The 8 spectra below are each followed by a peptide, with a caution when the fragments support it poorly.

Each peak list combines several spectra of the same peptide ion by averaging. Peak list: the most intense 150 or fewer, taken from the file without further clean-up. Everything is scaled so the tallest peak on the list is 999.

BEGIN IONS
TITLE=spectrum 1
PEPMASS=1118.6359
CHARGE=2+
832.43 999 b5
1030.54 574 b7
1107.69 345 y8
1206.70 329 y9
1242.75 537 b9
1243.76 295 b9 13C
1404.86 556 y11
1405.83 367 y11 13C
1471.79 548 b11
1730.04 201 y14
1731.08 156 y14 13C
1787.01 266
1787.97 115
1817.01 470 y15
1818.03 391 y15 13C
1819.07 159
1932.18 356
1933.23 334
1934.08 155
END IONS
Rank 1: (+304.21)-DSPLDVVVINDTGGVK(+304.21), probability 0.90
Order not fixed by the main ion series: P3-D5, N10-D11, T12-K16

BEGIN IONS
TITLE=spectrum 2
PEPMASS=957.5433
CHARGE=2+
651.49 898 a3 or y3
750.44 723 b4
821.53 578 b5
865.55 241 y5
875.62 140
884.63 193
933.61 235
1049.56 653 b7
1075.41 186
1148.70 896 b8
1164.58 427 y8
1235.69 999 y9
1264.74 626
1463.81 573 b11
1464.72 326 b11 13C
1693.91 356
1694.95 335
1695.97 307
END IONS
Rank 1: (+304.21)-FNIAADLVDEAK(+304.21), probability 0.99
Order not fixed by the main ion series: F1-I3, D6-L7, D9-A11

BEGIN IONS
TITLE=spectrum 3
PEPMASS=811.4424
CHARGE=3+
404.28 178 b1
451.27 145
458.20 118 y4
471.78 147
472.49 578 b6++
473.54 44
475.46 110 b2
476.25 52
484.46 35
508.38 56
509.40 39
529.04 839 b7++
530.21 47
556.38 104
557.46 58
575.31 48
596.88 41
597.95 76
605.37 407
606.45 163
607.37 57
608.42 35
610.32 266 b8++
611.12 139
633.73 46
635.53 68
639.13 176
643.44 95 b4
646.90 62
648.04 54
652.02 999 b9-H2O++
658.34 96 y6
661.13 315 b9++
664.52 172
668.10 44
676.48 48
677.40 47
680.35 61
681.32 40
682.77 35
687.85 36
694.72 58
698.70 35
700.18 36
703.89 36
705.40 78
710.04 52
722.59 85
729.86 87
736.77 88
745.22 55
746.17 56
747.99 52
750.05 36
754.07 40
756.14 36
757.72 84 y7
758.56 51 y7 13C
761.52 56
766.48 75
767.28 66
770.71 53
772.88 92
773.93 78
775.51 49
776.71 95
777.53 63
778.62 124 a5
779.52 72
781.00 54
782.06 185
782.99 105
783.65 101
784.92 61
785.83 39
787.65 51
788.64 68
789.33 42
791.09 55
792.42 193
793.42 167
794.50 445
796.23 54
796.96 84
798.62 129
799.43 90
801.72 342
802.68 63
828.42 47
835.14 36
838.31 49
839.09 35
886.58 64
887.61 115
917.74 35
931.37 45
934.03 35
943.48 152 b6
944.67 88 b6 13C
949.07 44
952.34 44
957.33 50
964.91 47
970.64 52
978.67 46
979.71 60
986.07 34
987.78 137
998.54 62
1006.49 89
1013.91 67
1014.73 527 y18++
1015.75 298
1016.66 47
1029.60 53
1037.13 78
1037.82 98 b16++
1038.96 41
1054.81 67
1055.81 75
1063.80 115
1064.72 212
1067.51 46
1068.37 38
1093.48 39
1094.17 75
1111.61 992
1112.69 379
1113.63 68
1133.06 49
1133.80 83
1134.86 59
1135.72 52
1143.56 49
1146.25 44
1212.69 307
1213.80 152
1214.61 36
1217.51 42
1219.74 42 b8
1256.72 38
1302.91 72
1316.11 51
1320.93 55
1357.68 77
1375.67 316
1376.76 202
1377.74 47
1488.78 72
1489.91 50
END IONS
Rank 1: (+304.21)-VAPAYHLYTPQ(+0.98)EVEAVIAR, probability 0.99
Order not fixed by the main ion series: P3-A4, Y5-H6, P10-E12, E14-A15, I17-R19

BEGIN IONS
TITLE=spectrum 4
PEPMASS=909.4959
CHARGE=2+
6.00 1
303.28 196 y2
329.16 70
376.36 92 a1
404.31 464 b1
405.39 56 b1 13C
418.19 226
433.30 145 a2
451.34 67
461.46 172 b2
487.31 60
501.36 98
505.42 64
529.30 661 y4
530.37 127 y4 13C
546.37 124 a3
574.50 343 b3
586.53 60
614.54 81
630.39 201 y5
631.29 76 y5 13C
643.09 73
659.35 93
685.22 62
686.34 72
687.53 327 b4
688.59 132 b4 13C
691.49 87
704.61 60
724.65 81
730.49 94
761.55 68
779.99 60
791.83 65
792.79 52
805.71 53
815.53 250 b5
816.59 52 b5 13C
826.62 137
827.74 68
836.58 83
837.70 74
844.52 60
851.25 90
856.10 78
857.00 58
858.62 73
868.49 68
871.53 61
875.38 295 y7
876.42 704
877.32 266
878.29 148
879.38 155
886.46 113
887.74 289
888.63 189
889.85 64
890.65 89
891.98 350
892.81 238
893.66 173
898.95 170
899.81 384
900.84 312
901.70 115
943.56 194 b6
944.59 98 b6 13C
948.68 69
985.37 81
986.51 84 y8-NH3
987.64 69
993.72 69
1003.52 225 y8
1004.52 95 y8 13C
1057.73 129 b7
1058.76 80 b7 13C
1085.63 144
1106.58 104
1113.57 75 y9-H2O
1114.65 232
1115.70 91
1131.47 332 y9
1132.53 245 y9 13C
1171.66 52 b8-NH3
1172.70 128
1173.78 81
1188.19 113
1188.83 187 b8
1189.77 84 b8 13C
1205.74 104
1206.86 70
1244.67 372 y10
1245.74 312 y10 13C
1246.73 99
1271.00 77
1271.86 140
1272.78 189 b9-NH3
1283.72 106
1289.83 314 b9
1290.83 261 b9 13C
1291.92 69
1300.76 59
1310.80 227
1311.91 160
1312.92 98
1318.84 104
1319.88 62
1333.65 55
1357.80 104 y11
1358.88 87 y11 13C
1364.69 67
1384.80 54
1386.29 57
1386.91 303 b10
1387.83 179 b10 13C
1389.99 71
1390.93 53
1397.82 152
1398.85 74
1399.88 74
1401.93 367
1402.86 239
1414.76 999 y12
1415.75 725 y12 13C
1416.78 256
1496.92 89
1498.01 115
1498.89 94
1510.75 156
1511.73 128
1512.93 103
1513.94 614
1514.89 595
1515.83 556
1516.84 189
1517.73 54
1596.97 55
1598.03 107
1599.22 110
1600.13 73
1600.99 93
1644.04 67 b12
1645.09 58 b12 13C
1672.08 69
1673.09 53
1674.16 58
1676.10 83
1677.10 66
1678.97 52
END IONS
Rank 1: (+304.21)-VGLIQQNMTPEQR, probability 0.99
Order not fixed by the main ion series: none

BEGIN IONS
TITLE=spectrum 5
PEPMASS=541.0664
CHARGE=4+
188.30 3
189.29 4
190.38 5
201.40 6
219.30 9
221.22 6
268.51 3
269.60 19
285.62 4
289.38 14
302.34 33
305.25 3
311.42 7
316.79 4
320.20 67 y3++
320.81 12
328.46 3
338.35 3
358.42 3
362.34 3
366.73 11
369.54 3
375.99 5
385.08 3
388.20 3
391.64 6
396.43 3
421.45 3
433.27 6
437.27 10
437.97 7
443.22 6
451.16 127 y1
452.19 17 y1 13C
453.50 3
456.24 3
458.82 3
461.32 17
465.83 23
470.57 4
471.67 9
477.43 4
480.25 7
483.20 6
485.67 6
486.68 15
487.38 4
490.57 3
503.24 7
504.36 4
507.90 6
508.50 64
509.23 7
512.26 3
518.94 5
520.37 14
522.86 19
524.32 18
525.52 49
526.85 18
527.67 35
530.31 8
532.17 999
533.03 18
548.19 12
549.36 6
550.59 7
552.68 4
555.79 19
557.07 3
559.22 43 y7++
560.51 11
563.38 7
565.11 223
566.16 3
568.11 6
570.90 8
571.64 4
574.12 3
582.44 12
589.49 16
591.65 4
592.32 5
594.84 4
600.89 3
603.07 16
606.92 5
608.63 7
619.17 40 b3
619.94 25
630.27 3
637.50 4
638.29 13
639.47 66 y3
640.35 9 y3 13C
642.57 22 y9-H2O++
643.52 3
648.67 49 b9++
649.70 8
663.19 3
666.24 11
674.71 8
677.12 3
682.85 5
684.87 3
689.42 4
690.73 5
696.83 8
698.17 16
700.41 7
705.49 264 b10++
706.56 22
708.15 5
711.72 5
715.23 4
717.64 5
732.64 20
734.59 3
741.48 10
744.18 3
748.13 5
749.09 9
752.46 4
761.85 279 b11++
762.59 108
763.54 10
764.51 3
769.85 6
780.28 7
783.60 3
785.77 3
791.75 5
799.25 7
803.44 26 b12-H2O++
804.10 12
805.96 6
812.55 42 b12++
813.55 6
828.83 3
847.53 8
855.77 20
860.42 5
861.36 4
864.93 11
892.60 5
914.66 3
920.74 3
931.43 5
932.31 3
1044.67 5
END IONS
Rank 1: (+304.21)-QDALQALHDLITSK(+304.21), probability 0.99
Order not fixed by the main ion series: Q1-A3, L4-L7, H8-D9

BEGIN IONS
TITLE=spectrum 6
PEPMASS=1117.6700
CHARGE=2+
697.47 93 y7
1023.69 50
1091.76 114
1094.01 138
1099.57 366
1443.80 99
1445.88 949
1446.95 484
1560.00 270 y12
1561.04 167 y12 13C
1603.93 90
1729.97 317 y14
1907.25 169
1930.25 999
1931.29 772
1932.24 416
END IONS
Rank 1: (+304.21)-SLGLDK(+304.21)DLSAALLGPR, probability 0.60

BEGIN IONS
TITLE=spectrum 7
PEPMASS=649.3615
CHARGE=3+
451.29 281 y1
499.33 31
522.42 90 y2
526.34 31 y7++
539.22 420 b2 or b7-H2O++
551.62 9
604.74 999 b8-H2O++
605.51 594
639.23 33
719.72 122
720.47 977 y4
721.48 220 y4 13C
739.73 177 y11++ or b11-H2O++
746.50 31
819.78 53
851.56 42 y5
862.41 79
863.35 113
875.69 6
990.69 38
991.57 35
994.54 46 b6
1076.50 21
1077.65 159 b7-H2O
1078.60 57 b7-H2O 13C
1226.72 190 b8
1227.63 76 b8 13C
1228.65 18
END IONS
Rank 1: (+304.21)-YAPVC(+57.02)VTMPTAK(+304.21), probability 0.99
Order not fixed by the main ion series: Y1-C5, P9-T10

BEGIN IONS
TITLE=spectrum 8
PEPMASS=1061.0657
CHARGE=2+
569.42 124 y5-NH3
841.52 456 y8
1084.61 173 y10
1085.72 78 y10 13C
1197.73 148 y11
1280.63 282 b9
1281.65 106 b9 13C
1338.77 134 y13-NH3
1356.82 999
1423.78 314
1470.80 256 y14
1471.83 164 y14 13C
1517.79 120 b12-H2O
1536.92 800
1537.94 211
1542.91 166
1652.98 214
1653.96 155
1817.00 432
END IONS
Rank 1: (+304.21)-FQADGTLNEAAIPNVTR, probability 0.90
Order not fixed by the main ion series: F1-A3, D4-T6, N8-E9, A10-R17

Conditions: Species of origin: Arabidopsis thaliana. MS2 fragmentation method: CID. Fragment tolerance: 0.5 m/z.